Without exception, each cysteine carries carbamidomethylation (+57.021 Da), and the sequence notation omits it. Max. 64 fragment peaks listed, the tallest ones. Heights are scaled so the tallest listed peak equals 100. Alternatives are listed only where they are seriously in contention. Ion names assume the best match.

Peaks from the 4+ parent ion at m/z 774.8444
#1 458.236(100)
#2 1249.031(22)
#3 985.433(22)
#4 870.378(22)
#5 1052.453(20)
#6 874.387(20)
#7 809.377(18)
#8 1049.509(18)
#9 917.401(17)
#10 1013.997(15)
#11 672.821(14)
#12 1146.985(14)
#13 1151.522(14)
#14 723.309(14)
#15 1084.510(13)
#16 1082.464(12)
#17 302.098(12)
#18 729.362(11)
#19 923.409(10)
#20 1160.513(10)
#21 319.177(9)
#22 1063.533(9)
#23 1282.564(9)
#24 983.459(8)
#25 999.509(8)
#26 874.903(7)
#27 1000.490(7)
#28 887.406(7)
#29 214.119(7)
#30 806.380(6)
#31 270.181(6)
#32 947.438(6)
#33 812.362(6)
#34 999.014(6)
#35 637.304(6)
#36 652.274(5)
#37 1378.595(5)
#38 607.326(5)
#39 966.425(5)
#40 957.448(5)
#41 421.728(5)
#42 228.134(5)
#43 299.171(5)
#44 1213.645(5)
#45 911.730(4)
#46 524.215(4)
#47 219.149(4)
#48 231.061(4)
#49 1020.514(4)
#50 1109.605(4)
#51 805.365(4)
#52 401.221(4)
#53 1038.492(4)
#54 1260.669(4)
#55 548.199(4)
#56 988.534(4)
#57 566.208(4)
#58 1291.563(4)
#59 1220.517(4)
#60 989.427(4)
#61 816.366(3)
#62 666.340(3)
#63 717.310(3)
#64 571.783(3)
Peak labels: 458.236: y4 | 421.728: y7^2 +RLD | 571.783: y10^2 +NAD | 637.304: y11^2 +M | 672.821: y12^2 +A | 729.362: y13^2 +L | 809.377: y14^2 +C | 874.903: y15^2 +M | 717.310: y19^3 | 812.362: y21^3 +RE | 874.387: y22^3 +W | 917.401: y23^3 +E | 966.425: y24^3 +F | 985.433: y25^3 +G | 947.438: b8 | 989.427: y17-H2O^2
What it could be:
- AAGFEWREPGCSMCLAMNADRLDPGER | 99%
Modifications: only the fixed ones
Elemental formula: C128H198N40O42S4
Calculated monoisotopic mass: 3095.3470 Da
Source protein: 3-isopropylmalate dehydratase large subunit (leuC3, Q0K8G8)
Location: 400-426
Protein's organism: Cupriavidus necator
Observed mass: 3095.348 Da
Residues the ladder does not order: R7-E8, P9-S12, N18-D20, R21-D23, P24-R27

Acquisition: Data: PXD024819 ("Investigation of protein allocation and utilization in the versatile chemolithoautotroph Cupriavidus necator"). The specimen is from Cupriavidus necator H16. The peptides result from digestion with trypsin. For these measurements the instrument was Q Exactive HF and fragmentation was done by HCD.